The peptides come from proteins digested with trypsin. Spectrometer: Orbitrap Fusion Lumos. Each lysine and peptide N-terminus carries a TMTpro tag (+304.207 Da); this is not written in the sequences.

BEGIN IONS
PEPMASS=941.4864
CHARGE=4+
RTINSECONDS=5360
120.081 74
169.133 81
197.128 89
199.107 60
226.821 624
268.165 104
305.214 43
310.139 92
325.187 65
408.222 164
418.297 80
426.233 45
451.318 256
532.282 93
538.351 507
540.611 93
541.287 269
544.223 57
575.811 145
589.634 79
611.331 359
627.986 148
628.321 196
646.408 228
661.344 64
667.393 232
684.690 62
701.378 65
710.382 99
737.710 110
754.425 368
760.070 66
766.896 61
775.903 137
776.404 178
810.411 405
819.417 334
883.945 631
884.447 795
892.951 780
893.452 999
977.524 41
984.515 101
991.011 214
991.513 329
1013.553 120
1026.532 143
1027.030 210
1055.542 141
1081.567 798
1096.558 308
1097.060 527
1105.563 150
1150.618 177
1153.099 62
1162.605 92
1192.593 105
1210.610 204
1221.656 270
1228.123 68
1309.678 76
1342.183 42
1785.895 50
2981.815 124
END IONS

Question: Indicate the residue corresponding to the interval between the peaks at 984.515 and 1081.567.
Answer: The match is proline (P): gap 97.052, residue mass 97.053.

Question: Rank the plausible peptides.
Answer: LIDYGFHAPTMSFPVAGTLMVEPTESESK
Est. probability: 99%

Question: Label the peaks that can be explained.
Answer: 451.318: y1, 538.351: y2, 667.393: y3, 754.425: y4, 984.515: y6, 1081.567: y7, 541.287: y7^2+, 1210.610: y8, 1309.678: y9, 418.297: b1, 646.408: b3, 1013.553: b6, 1150.618: b7, 575.811: b7^2+, 1221.656: b8, 611.331: b8^2+, 710.382: b10^2+, 775.903: b11^2+, 819.417: b12^2+, 892.951: b13^2+, 991.011: b15^2+, 1026.532: b16^2+, 1105.563: b18^2+, 532.282: y7-H2O^2+, 1192.593: y8-H2O, 701.378: b10-H2O^2+, 766.896: b11-H2O^2+, 810.411: b12-H2O^2+, 883.945: b13-H2O^2+, 1096.558: b18-H2O^2+, 1153.099: b19-H2O^2+, 169.133: internal PV-CO, 197.128: internal PV, 199.107: internal PT, 268.165: internal PVA, 325.187: internal PVAG, 426.233: internal PVAGT, 544.223: internal PTESE, 120.081: imm. F, 305.214: intact tag, 776.404: b11^2+ M+1, 884.447: b13-H2O^2+ M+1, 893.452: b13^2+ M+1, 991.513: b15^2+ M+1, 1027.030: b16^2+ M+1, 1097.060: b18-H2O^2+ M+1

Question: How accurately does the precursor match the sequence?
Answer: The calculated value is m/z 941.4868, and the resulting error is -0.4 ppm.